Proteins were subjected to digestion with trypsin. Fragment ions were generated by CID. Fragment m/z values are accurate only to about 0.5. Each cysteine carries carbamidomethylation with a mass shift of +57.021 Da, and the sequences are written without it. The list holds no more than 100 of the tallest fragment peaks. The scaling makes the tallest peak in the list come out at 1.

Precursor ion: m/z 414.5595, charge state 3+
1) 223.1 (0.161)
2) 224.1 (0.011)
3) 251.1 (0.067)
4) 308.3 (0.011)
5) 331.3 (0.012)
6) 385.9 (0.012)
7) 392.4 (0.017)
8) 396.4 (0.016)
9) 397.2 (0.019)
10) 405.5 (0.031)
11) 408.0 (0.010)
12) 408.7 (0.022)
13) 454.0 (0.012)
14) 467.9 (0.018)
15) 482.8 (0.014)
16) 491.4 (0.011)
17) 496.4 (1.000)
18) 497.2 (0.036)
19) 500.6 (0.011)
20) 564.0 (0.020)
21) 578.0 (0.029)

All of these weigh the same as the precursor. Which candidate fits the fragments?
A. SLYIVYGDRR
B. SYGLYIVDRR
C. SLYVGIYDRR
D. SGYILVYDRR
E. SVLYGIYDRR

Choose B, SYGLYIVDRR.

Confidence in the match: 0.99
Peak labels: 223.1 a2; 251.1 b2; 408.7 parent-H2O 3+; 496.4 y8 2+; 578.0 y9 2+